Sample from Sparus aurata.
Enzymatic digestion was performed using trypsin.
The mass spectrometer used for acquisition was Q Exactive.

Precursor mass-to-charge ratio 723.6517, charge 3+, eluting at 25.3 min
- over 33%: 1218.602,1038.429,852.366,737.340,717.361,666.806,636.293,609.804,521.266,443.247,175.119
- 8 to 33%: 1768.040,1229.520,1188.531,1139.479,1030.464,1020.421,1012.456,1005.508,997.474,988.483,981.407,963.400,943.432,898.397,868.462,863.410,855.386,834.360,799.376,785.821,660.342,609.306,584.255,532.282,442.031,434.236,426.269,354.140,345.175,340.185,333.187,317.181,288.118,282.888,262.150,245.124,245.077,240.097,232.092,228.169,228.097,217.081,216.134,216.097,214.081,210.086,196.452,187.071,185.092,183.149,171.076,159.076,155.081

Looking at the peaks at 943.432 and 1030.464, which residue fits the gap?
The distance between the peaks is 87.032, which fits the residue mass of serine (S), 87.032.

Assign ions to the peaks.
y1 175.119 | y2 262.150 | y3 333.187 | y4 434.236 | y5 521.266 | y6 636.293 | y7 737.340 | y8 852.366 | y9 981.407 | y10 1038.429 | y11 1139.479 | b2 216.134 | b4 426.269 | b7 799.376 | b9 943.432 | b10 1030.464 | b12 1188.531 | y2-NH3 245.124 | y8-H2O 834.360 | y9-H2O 963.400 | y10-H2O 1020.421 | b10-H2O 1012.456 | TG internal 159.076 | SP internal 185.092 | GE internal 187.071 | SGS-H2O internal 214.081 | DT internal 217.081 | SGS internal 232.092 | ED internal 245.077 | TGE internal 288.118 | PLE internal 340.185 | PLEED internal 584.255

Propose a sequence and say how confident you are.
1) KSPLEEDSGSTGEDTDSTASR - 0.99

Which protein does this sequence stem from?
Stromal interaction molecule 1a (STIM1, A0A671Y6L4), residues 762 to 782.

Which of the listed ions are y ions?
y1, y2, y3, y4, y5, y6, y7, y8, y9, y10 and y11.

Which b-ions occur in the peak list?
b2, b4, b7, b9, b10 and b12.

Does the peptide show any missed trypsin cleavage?
Yes; the enzyme missed 1, after K1.